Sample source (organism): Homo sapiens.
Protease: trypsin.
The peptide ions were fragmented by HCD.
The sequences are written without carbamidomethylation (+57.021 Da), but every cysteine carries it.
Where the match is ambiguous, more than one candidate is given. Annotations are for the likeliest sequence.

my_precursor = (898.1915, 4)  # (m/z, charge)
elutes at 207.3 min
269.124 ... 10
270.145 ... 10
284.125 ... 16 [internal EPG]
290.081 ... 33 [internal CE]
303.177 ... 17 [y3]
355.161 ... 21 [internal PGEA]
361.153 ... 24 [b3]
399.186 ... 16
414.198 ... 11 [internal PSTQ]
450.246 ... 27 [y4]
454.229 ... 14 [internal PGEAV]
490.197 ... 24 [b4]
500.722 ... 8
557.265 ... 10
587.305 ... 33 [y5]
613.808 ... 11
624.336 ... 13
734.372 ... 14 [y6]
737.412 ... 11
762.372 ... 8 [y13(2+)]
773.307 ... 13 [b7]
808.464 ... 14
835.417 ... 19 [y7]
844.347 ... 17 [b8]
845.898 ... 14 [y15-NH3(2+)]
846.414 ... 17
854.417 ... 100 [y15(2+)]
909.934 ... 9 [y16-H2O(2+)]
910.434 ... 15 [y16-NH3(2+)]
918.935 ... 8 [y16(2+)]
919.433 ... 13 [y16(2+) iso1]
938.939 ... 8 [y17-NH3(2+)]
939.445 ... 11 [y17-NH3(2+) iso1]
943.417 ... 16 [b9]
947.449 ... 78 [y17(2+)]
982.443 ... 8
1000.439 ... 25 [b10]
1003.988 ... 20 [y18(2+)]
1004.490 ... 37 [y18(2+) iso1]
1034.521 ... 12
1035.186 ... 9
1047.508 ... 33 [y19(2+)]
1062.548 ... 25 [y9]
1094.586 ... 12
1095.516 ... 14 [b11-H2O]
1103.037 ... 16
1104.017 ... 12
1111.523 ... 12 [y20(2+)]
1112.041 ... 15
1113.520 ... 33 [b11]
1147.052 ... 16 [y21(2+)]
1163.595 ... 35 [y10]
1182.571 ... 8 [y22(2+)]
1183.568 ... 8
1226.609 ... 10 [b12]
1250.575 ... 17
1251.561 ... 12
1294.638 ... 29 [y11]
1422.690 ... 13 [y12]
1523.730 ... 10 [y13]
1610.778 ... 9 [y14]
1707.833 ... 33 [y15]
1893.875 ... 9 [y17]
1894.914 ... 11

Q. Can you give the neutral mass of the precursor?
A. 3588.737 Da, found by subtracting 1.00728 from the m/z and multiplying the difference by 4.

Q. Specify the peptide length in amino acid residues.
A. A total of 34 residues.

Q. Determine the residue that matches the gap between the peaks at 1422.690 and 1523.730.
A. The residue matching the gap of 101.040 is threonine (T), residue mass 101.048.

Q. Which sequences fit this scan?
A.
1. SLCEPGEAVGLLAAQSIGEPSTQMTLNTFHFAGR | 99%

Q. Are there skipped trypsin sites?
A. Count: 0.

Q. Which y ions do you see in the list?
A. y3, y4, y5, y6, y7, y9, y10, y11, y12, y13, y14, y15, y16, y17, y18, y19, y20, y21 and y22.